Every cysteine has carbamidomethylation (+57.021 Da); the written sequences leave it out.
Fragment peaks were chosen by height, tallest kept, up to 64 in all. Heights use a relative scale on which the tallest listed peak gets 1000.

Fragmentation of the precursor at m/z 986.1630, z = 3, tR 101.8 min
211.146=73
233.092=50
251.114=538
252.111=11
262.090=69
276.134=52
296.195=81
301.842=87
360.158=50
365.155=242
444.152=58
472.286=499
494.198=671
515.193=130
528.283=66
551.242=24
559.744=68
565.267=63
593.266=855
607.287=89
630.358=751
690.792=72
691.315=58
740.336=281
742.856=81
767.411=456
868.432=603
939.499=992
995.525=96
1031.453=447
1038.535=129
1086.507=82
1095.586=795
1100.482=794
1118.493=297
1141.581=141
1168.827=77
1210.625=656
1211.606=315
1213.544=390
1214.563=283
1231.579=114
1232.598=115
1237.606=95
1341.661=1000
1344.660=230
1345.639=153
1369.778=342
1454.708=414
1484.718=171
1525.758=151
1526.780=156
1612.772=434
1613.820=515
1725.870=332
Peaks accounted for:
- y4, 472.286
- y6, 630.358
- y7, 767.411
- y9, 939.499
- y11, 1095.586
- y12, 1210.625
- y13, 1341.661
- y15, 1525.758
- y17, 1725.870
- b2, 251.114
- b3, 365.155
- b4, 494.198
- b5, 593.266
- b6, 740.336
- b8, 1031.453
- b9, 1118.493
- b9^2, 559.744
- b10, 1231.579
- b11, 1344.660
- b9-H2O, 1100.482
- b9-NH3^2, 551.242
- b10-H2O, 1213.544
- b10-NH3, 1214.563
- b10-H2O^2, 607.287
- b13-H2O, 1484.718
- b13-H2O^2, 742.856
- b20-H2O^2, 1086.507
- int PI, 211.146
- int FQ, 276.134
- int LMD, 360.158
Ranking: {"[Acetyl]-AHNEVFQYSIISALMDGVATHGTPISR": 0.99}
Mods: acetylation on the N-terminus | Elemental formula: C130H202N36O41S | Intensity explained: 73% | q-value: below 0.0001 | Protein match: Alpha-acetolactate decarboxylase (SMACR_06056, A0A8S8ZKY9) | Residues: 2-28 | Species: Sordaria macrospora | Measured neutral mass: 2955.467 Da

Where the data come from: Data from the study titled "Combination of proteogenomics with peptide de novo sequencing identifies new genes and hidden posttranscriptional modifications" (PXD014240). The sample originates from Sordaria macrospora. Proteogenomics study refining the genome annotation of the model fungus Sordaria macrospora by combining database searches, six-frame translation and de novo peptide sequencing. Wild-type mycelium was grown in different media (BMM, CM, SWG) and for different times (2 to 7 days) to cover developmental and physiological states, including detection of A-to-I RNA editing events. enzyme=trypsin.